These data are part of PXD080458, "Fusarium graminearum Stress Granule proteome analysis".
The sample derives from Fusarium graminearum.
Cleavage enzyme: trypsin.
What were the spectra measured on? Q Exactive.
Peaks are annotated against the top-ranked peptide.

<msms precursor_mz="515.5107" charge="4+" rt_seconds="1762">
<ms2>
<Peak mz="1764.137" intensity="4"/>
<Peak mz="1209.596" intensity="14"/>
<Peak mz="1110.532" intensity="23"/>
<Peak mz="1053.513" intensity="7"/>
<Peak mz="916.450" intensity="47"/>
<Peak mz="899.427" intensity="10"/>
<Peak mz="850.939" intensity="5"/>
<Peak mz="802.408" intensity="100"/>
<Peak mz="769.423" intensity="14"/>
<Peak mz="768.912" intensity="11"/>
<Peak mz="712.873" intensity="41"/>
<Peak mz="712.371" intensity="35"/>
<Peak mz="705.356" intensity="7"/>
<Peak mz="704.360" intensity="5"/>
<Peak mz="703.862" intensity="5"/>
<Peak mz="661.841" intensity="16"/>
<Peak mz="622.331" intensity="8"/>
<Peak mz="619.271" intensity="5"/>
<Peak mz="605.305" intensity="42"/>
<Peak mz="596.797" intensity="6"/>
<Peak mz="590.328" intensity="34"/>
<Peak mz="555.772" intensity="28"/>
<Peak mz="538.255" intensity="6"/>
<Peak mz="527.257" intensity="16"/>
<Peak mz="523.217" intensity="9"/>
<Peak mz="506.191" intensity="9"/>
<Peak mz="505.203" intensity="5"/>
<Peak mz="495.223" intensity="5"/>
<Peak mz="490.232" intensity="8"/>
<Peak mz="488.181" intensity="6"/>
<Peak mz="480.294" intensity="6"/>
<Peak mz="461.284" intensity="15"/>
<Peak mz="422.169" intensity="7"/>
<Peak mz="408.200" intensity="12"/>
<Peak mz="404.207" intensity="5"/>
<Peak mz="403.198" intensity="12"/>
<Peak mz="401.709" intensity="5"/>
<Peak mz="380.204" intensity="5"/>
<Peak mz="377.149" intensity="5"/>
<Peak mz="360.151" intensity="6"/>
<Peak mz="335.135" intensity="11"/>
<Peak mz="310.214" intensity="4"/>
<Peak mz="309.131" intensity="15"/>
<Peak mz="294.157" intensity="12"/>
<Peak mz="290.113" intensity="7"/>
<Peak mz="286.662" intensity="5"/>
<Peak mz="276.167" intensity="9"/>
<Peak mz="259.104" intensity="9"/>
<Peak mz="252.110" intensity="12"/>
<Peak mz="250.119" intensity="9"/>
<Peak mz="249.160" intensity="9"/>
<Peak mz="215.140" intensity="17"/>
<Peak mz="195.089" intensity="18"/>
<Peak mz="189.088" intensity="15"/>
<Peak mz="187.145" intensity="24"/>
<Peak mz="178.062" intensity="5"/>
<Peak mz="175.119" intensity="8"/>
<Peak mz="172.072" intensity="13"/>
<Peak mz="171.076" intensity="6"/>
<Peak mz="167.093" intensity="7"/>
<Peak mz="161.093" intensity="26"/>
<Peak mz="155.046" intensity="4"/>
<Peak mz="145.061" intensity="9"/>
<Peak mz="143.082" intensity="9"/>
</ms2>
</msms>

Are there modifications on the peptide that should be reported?
No.

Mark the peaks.
m/z 145.061: SG internal
m/z 161.093: a2+
m/z 167.093: GH-CO internal
m/z 171.076: b2-H2O+
m/z 172.072: GN internal
m/z 175.119: y1+
m/z 187.145: IT-CO internal
m/z 189.088: b2+
m/z 195.089: GH internal
m/z 215.140: IT internal
m/z 252.110: HN internal
m/z 259.104: SGN internal
m/z 276.167: y2+
m/z 286.662: y5-H2O++
m/z 294.157: VGH internal
m/z 309.131: GHN internal
m/z 335.135: GNY internal
m/z 360.151: b4+
m/z 401.709: y7++
m/z 408.200: VGHN internal
m/z 422.169: SGNY internal
m/z 461.284: y4+
m/z 495.223: a5+
m/z 505.203: b5-H2O+
m/z 506.191: b5-NH3+
m/z 523.217: b5+
m/z 527.257: y9++
m/z 555.772: y10++
m/z 590.328: y5+
m/z 596.797: y11-NH3++
m/z 605.305: y11++
m/z 619.271: b6-NH3+
m/z 661.841: y12++
m/z 703.862: y13-NH3++
m/z 704.360: y13-NH3++ 13C
m/z 705.356: y6+
m/z 712.371: y13++
m/z 712.873: y13++ 13C
m/z 768.912: y14++
m/z 802.408: y7+
m/z 899.427: y8-NH3+
m/z 916.450: y8+
m/z 1053.513: y9+
m/z 1110.532: y10+
m/z 1209.596: y11+

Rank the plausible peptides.
TSGNYITIVGHNPDEGKTR
ID confidence: 0.99
Other candidates: none in contention

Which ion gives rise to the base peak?
The peak at m/z 802.408 belongs to y7+, i.e. the last 7 residues (PDEGKTR), charge 1+.

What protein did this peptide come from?
Uncharacterized protein (FUG_LOCUS245058, A0A679NLN3, Gibberella zeae), residues 129 to 147.

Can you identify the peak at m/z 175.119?
m/z 175.119 is identified as y1+, representing the last residue (R), charge 1+.

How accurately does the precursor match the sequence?
The error is +0.3 ppm relative to the theoretical m/z of 515.5105.